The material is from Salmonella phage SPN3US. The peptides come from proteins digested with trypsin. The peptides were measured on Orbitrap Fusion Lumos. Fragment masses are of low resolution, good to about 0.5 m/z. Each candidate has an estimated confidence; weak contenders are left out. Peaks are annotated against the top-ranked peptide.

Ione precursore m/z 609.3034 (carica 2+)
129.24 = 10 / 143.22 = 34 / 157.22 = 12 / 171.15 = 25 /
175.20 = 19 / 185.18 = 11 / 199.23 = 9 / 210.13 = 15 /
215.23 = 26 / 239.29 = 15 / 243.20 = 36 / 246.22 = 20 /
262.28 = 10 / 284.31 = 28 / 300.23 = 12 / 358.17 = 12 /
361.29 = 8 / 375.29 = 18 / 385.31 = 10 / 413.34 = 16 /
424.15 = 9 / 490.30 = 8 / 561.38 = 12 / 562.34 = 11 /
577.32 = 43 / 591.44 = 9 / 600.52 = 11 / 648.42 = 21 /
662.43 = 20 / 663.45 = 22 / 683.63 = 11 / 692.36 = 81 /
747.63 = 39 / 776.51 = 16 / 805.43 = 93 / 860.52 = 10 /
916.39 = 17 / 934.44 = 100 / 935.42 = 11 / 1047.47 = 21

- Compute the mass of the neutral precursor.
  In daltons, 1216.592, from (m/z − 1.00728) × 2.

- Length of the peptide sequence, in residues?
  It has 11 residues.

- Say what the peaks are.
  {"a2+": 143.22, "y1-H2O+": 157.22, "b2+": 171.15, "y1+": 175.20, "y2+": 246.22, "b3+": 284.31, "y3-NH3+": 358.17, "y3+": 375.29, "a4+": 385.31, "b4+": 413.34, "y4+": 490.30, "y5+": 577.32, "parent-H2O++": 600.52, "y6+": 692.36, "y7+": 805.43, "y8+": 934.44, "y8+ M+1": 935.42, "y9+": 1047.47}

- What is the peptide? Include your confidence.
  GLIELDSDEAR
Probability: 99%
Also possible: none

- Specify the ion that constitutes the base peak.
  The peak at m/z 934.44 is assigned to y8+, which represents the last 8 residues (ELDSDEAR), charge 1+.

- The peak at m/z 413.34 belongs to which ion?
  m/z 413.34 is labelled b4+, which refers to the first 4 residues (GLIE), charge 1+.

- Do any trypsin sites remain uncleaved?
  No.

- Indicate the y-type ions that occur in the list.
  y1, y2, y3, y4, y5, y6, y7, y8 and y9.